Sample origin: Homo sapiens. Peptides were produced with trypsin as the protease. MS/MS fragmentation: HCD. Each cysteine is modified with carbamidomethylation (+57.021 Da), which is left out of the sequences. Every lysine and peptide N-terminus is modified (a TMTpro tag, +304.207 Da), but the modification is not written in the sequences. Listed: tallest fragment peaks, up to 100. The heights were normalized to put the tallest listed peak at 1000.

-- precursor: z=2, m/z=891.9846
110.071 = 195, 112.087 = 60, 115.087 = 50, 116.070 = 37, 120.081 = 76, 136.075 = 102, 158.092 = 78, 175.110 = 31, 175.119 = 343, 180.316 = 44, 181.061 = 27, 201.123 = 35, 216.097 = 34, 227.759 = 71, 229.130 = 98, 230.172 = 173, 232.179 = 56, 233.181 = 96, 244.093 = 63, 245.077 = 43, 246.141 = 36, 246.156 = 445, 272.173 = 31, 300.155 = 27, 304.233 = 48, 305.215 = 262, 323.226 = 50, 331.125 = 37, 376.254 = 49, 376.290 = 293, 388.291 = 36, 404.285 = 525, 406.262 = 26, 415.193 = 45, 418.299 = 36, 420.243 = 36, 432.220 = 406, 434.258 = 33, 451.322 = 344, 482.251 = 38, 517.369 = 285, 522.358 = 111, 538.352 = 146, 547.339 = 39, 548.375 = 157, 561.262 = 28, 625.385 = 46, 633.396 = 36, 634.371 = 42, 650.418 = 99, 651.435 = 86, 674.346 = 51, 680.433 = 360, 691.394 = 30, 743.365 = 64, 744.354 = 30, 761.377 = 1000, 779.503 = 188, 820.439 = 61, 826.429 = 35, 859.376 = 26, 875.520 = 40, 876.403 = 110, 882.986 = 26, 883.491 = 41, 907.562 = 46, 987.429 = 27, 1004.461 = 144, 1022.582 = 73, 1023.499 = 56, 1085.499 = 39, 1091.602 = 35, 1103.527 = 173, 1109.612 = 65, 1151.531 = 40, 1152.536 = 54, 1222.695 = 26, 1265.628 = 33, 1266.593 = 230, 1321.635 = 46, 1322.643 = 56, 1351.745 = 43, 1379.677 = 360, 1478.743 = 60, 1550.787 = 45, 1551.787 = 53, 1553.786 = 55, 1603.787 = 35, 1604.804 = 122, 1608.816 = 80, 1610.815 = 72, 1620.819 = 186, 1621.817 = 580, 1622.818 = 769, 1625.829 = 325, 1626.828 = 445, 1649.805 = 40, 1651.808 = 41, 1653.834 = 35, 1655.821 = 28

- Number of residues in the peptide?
  Peptide length = 13 residues.

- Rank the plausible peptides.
    VLYVQDSLEGEAR (confidence 99%)

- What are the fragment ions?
  112.087 (Imm-R-NH3) | 136.075 (Imm-Y) | 158.092 (y_1-NH3) | 175.119 (y_1) | 201.123 (internal SL) | 216.097 (internal QD-CO) | 229.130 (y_2-NH3) | 244.093 (internal QD) | 246.156 (y_2) | 300.155 (internal LEG) | 305.215 (intact tag) | 331.125 (internal QDS) | 376.290 (a_1) | 404.285 (b_1) | 415.193 (y_4-NH3) | 432.220 (y_4) | 517.369 (b_2) | 561.262 (y_5) | 674.346 (y_6) | 680.433 (b_3) | 743.365 (y_7-H2O) | 744.354 (y_7-NH3) | 761.377 (y_7) | 779.503 (b_4) | 859.376 (y_8-NH3) | 876.403 (y_8) | 882.986 (prec-H2O²⁺) | 883.491 (prec-H2O²⁺ iso1) | 907.562 (b_5) | 987.429 (y_9-NH3) | 1004.461 (y_9) | 1022.582 (b_6) | 1091.602 (b_7-H2O) | 1103.527 (y_10) | 1109.612 (b_7) | 1222.695 (b_8) | 1266.593 (y_11) | 1351.745 (b_9) | 1379.677 (y_12)

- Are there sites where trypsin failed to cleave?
  None were missed.

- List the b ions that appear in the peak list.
  b1, b2, b3, b4, b5, b6, b7, b8 and b9.